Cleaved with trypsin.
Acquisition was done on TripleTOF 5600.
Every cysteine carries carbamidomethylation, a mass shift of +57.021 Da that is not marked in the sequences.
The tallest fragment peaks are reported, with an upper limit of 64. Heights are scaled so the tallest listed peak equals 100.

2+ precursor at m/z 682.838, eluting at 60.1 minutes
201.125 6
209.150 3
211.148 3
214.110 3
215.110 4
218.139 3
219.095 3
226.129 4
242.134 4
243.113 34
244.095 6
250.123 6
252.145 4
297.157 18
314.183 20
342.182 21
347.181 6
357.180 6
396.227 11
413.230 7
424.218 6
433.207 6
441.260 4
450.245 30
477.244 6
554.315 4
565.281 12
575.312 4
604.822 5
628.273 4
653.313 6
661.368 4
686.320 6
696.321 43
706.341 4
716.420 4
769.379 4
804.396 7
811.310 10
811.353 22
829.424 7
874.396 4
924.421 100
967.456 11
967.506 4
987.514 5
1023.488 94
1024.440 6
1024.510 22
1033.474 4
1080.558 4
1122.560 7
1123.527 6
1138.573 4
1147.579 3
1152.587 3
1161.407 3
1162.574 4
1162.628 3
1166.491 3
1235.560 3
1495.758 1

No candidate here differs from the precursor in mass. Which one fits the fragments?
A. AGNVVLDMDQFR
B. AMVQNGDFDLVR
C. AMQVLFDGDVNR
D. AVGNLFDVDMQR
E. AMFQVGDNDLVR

A

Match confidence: 0.99
Matched peaks:
- 924.421: y7
- 1023.488: y8
- 696.321: y5
- 243.113: b3
- 450.245: y3
- 811.353: y6
- 342.182: b4
- 565.281: y4
- 1122.560: y9
- 424.218: b5-17
- 244.095: int DQ
- 215.110: a3